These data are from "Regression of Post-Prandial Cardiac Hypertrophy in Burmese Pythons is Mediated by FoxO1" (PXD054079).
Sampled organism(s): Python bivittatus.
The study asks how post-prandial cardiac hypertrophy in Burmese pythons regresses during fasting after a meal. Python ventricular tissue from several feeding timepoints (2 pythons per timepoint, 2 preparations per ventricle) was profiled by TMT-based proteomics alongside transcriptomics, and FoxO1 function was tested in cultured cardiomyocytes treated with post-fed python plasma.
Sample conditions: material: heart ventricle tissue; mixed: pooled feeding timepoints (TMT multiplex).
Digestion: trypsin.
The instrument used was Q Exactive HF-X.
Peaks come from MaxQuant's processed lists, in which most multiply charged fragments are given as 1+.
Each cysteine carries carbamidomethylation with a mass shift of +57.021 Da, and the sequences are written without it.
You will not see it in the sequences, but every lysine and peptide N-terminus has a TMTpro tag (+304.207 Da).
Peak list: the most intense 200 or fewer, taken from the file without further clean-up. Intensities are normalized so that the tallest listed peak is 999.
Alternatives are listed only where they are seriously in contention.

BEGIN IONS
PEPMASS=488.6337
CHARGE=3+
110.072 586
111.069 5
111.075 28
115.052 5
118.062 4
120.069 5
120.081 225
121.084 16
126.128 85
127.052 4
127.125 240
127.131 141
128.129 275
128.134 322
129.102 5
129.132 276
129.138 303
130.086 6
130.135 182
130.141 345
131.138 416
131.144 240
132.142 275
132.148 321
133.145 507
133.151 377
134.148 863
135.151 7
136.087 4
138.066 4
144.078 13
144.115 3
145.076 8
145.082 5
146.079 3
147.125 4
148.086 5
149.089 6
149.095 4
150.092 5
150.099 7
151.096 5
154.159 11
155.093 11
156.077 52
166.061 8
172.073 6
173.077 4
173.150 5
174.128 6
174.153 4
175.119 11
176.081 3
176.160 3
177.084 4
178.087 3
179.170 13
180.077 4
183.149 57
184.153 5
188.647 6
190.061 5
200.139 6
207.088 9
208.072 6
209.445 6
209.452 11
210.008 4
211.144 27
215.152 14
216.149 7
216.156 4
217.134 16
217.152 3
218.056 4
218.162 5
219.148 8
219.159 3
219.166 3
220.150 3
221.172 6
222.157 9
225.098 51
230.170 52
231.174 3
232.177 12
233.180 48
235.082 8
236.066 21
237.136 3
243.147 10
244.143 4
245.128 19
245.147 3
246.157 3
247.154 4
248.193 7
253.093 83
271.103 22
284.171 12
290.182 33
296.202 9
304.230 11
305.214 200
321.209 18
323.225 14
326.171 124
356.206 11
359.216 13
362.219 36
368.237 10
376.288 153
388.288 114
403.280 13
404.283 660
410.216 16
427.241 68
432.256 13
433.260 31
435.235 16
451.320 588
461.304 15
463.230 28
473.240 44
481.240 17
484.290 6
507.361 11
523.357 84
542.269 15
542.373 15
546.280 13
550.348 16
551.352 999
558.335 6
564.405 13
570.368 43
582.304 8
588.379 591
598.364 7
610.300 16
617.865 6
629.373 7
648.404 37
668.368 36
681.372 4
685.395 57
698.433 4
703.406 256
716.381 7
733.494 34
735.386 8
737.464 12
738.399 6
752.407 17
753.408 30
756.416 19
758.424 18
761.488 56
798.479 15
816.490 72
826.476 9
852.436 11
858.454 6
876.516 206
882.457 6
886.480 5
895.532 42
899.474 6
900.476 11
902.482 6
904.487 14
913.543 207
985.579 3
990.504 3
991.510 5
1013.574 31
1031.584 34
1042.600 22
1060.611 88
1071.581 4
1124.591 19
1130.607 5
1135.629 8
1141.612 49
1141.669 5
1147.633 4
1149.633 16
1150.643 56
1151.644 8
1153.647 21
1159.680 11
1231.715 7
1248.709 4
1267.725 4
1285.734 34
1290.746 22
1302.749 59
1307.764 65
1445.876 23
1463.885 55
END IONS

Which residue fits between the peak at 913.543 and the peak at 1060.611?
That is a gap of 147.068, so it matches phenylalanine (F) (residue mass 147.068).

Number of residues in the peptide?
Residues: 7.

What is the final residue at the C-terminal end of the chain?
K, that is, lysine.

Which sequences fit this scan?
VFPLDHK 99%

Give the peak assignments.
451.320 y1; 588.379 y2; 703.406 y3; 816.490 y4; 913.543 y5; 1060.611 y6; 404.283 b1; 551.352 b2; 648.404 b3; 761.488 b4; 876.516 b5; 1013.574 b6; 570.368 y2-H2O; 685.395 y3-H2O; 798.479 y4-H2O; 895.532 y5-H2O; 1042.600 y6-H2O; 376.288 a1; 523.357 a2; 733.494 a4; 985.579 a6; 1463.885 prec; 183.149 internal-PL-CO; 211.144 internal-PL; 217.134 internal-FP-CO; 225.098 internal-DH-CO; 245.128 internal-FP; 253.093 internal-DH; 326.171 internal-PLD; 463.230 internal-PLDH; 473.240 internal-FPLD; 110.072 immonium H; 120.081 immonium F; 305.214 tag ion; 126.128 tag reporter; 127.125 tag reporter; 127.131 tag reporter; 128.129 tag reporter; 128.134 tag reporter; 129.132 tag reporter; 129.138 tag reporter; 130.135 tag reporter; 130.141 tag reporter; 131.138 tag reporter; 131.144 tag reporter; 132.142 tag reporter; 132.148 tag reporter; 133.145 tag reporter; 133.151 tag reporter; 134.148 tag reporter; 135.151 tag reporter; 111.075 immonium H 13C; 121.084 immonium F 13C; 184.153 internal-PL-CO 13C

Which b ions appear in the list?
b1, b2, b3, b4, b5 and b6.